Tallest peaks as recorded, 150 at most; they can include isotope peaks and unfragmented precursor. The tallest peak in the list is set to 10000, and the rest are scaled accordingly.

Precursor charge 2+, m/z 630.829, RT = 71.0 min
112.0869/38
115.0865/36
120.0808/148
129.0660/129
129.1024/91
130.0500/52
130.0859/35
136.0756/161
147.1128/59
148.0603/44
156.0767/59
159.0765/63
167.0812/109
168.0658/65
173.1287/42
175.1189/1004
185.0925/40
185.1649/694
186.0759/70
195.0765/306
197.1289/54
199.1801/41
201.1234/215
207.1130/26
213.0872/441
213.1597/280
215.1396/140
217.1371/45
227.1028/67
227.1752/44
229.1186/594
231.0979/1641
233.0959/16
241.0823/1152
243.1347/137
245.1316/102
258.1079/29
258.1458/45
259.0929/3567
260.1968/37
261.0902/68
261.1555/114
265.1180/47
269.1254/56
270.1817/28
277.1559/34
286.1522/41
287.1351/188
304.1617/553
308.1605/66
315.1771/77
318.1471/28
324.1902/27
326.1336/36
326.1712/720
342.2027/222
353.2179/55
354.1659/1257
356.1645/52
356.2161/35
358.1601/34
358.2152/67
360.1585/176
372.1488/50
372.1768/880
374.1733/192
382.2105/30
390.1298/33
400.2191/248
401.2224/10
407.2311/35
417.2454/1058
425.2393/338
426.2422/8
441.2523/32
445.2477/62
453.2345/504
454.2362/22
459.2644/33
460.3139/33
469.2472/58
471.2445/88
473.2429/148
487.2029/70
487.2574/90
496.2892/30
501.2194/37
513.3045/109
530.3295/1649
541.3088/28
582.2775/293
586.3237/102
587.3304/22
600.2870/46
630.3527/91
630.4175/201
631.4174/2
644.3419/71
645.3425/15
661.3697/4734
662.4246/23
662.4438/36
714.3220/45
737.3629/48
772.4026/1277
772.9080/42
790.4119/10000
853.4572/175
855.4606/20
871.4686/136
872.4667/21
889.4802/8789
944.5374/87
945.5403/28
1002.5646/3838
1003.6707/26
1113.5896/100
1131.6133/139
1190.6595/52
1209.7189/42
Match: EEIVEMLLER
Confidence in the match: 0.99
Chemical formula: C54H93N13O19S; Calculated mass: 1259.6431 Da; Bonds covered: 9 of 9; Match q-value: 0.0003; Precursor neutral mass: 1259.643 Da; Residues the ladder does not order: none
Identified fragments: Imm-R-NH3 = 112.0869, y1 = 175.1189, int(IV-CO) = 185.1649, int(LL-CO) = 199.1801, int(VE-CO) = 201.1234, int(IV) = 213.1597, int(EI-CO) = 215.1396, int(ML-CO) = 217.1371, int(LL) = 227.1752, int(VE) = 229.1186, a2 = 231.0979, int(EM-CO) = 233.0959, b2-H2O = 241.0823, int(EI) = 243.1347, int(ML) = 245.1316, b2 = 259.0929, int(EM) = 261.0902, y2-H2O = 286.1522, y2-NH3 = 287.1351, y2 = 304.1617, int(EIV-H2O) = 324.1902, int(EIV) = 342.2027, b3-H2O = 354.1659, int(EML-H2O) = 356.1645, int(LLE) = 356.2161, int(MLL) = 358.2152, int(VEM) = 360.1585, b3 = 372.1768, int(EML) = 374.1733, y3-NH3 = 400.2191, y3-NH3 isotope = 401.2224, y3 = 417.2454, y7++ = 445.2477, b4-H2O = 453.2345, b4-H2O isotope = 454.2362, b4 = 471.2445, int(IVEM) = 473.2429, int(EMLL) = 487.2574, y4-NH3 = 513.3045, y4 = 530.3295, b5-H2O = 582.2775, b5 = 600.2870, y5-NH3 = 644.3419, y5-NH3 isotope = 645.3425, y5 = 661.3697, y6-H2O = 772.4026, y6 = 790.4119, y7-H2O = 871.4686, y7-H2O isotope = 872.4667, y7 = 889.4802, y8 = 1002.5646, y9-H2O = 1113.5896, y9 = 1131.6133

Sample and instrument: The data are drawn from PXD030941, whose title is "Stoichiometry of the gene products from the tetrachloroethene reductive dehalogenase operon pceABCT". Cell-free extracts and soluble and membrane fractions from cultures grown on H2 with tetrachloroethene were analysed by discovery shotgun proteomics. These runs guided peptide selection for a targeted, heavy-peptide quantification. The protein sample was treated with trypsin for digestion. Acquisition was done on Orbitrap Exploris 480.